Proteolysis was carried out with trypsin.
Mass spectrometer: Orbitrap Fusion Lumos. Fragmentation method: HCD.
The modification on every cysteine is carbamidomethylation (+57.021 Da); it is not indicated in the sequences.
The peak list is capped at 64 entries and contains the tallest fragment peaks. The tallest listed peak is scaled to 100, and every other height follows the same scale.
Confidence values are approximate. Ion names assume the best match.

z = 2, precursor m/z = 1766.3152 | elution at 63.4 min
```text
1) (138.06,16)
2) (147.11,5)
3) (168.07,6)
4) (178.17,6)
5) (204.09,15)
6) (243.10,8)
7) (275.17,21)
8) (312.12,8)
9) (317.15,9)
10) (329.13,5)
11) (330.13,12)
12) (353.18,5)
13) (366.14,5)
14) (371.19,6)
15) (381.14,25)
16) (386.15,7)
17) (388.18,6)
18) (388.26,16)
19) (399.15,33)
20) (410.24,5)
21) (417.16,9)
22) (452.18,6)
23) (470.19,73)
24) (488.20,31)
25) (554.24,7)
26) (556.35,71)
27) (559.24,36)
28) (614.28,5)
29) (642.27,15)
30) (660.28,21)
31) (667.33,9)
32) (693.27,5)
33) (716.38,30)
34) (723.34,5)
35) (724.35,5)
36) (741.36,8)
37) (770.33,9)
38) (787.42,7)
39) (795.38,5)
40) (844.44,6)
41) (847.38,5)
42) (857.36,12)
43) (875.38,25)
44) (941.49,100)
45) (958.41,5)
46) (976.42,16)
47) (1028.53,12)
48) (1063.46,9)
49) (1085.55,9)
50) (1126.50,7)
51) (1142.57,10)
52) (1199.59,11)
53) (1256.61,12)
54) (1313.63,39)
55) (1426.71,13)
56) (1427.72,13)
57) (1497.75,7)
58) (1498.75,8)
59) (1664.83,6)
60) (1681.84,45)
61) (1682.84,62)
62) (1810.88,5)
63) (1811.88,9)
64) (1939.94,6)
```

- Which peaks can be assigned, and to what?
  147.11 y1 +K, 275.17 y3 +GA, 388.26 y4 +L, 556.35 y6 +PA, 716.38 y7 +C, 787.42 y8 +A, 844.44 y9 +G, 941.49 y10 +P, 1028.53 y11 +S, 1085.55 y12 +G, 1142.57 y13 +G, 1199.59 y14 +G, 1256.61 y15 +G, 1313.63 y16 +G, 1426.71 y17 +L, 1497.75 y18 +A, 1681.84 y20 +PS, 1810.88 y21 +E, 243.10 b2 +(+42.01)-AE, 330.13 b3 +S, 417.16 b4 +S, 488.20 b5 +A, 559.24 b6 +A, 660.28 b7 +T, 875.38 b9 +QS, 312.12 b3-H2O, 399.15 b4-H2O, 470.19 b5-H2O, 642.27 b7-H2O, 770.33 b8-H2O, 857.36 b9-H2O, 847.38 a9, 317.15 int. TQS, 329.13 int. ACP, 371.19 int. SPSV, 386.15 int. PGAC, 388.18 int. ATQS, 410.24 int. PALGA, 554.24 int. PGACPA, 1427.72 y17 M+1, 1498.75 y18 M+1, 1682.84 y20 M+1, 1811.88 y21 M+1

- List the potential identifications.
  - (+42.01)-AESSAATQSPSVSSSSSGAEPSALGGGGGSPGACPALGAK (confident)

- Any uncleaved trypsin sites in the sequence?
  None.

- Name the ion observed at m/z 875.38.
  Peak at m/z 875.38, assigned b9: the first 9 residues (AESSAATQS), charge 1+.